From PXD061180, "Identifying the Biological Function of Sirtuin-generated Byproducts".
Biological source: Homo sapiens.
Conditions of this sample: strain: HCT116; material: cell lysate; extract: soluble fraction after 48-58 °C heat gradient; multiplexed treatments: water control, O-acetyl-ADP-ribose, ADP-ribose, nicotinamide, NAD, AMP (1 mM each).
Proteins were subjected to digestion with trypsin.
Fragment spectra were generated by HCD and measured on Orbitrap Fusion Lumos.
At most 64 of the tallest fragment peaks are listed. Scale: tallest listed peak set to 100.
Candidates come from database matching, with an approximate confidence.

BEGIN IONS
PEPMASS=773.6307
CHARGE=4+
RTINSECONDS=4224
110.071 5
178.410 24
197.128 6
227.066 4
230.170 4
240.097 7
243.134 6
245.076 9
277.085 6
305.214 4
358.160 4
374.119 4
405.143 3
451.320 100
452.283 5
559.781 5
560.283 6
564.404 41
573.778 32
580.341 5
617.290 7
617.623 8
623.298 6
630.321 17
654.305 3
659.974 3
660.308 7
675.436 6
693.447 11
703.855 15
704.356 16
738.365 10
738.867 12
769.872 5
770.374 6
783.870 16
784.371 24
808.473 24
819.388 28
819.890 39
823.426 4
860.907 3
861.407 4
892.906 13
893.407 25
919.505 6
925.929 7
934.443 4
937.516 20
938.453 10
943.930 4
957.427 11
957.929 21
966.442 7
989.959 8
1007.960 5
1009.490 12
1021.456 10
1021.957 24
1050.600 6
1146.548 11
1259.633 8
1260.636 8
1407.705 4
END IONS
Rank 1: [TMTpro]-FQQDDAHIFC[Carbamidomethyl]AM[Oxidation]EQIEDEIK[TMTpro]
Confidence: firm, 99%
Chemical formula: C122[13C]14H209N29[15N]4O44S2
Theoretical neutral mass: 3090.4924 Da
Matched intensity: 79%
Protein's organism: Homo sapiens
Marked peaks:
* 110.071 = imm(H)
* 227.066 = internal ED-18
* 243.134 = internal IE
* 245.076 = internal ED
* 277.085 = internal M[Oxidation]E
* 305.214 = whole tag
* 358.160 = internal IED
* 374.119 = internal EDE
* 405.143 = internal M[Oxidation]EQ
* 451.320 = y1
* 452.283 = b1
* 564.404 = y2
* 573.778 = b7^2+
* 580.341 = b2
* 630.321 = b8^2+
* 675.436 = y3-18
* 693.447 = y3
* 703.855 = b9^2+
* 704.356 = b9^2+ iso1
* 783.870 = b10^2+
* 784.371 = b10^2+ iso1
* 808.473 = y4
* 819.388 = b11^2+
* 819.890 = b11^2+ iso1
* 823.426 = b4
* 892.906 = b12^2+
* 893.407 = b12^2+ iso1
* 919.505 = y5-18
* 937.516 = y5
* 938.453 = b5
* 957.427 = b13^2+
* 957.929 = b13^2+ iso1
* 1009.490 = b6
* 1021.456 = b14^2+
* 1021.957 = b14^2+ iso1
* 1050.600 = y6
* 1146.548 = b7
* 1259.633 = b8
* 1260.636 = b8 iso1